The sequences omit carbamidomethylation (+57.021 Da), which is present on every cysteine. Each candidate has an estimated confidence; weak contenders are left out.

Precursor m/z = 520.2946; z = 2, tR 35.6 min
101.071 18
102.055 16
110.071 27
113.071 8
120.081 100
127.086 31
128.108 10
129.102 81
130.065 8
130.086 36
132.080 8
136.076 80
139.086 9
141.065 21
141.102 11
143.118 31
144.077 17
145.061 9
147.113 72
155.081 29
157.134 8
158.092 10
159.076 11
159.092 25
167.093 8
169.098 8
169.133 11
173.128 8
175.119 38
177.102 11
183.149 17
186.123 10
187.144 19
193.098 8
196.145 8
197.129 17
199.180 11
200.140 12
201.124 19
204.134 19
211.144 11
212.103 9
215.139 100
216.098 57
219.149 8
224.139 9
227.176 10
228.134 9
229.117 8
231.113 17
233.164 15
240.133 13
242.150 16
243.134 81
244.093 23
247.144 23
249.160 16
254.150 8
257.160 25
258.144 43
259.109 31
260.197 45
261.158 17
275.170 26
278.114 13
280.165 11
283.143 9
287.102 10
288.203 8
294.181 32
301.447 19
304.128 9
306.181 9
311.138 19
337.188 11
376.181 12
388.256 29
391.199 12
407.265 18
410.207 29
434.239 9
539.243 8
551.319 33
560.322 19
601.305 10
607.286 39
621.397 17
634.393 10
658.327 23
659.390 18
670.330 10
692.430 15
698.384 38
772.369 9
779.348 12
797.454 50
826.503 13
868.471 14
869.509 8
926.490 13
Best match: LEVFYIQK
Est. probability: 99%
Formula: C51H78N10O13; Monoisotopic mass: 1038.5750 Da; Precursor mass error: -0.3 ppm; Taxon: Equus caballus; Observed mass: 1038.575 Da; Stretches of unproven order: none
Fragment matches: {"Imm-Q": 101.071, "Imm-E": 102.055, "Imm-F": 120.081, "y1-H2O": 129.102, "y1-NH3": 130.086, "Imm-Y": 136.076, "y1": 147.113, "a2": 215.139, "b2": 243.134, "y2-H2O": 257.160, "y2-NH3": 258.144, "y2": 275.170, "y3": 388.256, "int. VFY": 410.207, "y4": 551.319, "y5": 698.384, "y6": 797.454, "y7": 926.490}

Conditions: The sample analysed here came from Equus caballus. Sample details: material: embryo (conceptus). Protein cleavage by trypsin. Precursors were fragmented using HCD; instrument: Q Exactive HF.